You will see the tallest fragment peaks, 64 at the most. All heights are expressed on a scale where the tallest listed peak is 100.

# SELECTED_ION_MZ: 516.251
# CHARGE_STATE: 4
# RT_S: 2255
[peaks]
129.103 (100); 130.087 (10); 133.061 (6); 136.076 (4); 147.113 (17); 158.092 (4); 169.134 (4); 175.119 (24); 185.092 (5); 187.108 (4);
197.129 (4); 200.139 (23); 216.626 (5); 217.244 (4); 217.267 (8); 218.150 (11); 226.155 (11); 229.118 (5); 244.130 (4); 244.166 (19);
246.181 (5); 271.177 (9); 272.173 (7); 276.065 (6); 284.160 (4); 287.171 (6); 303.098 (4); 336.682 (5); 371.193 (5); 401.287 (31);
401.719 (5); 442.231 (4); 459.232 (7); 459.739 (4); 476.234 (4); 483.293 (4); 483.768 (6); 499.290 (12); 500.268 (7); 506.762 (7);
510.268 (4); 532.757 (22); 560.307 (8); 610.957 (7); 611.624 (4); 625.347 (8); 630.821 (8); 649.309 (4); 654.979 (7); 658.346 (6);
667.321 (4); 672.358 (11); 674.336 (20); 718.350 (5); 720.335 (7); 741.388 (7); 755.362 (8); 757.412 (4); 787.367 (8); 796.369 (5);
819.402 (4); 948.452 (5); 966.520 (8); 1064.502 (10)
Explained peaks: 147.113 = y1 +K; 560.307 = y5; 720.335 = y6 +C(cam); 819.402 = y7 +V; 948.452 = y8 +E; 667.321 = y12^2+; 796.369 = y14^2+ +EE; 654.979 = y17^3+ +DQK; 129.103 = y1-H2O; 130.087 = y1-NH3; 787.367 = y14-H2O^2+; 187.108 = a2
Possible identities: {"VDQKEEAGEKEVC(cam)GDQIK": "90%"}
Modifications: carbamidomethylation on C13 | Elemental formula: C84H140N24O34S | Intensity explained: 30% | Cleavages seen: 8 of 17 | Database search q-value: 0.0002 | Protein's organism: Homo sapiens

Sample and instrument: Biological source: Homo sapiens. Non-targeted proteomics of post-mortem brain tissue from Parkinson's disease patients with a GBA1 mutation, idiopathic Parkinson's disease patients and matched controls. The study asks how protein levels and pathways differ between these groups across five brain regions. Recorded for this sample: material: brain tissue; clinical group: idiopathic Parkinson's disease. The protease used was trypsin. Run on Q Exactive HF, fragmented with HCD.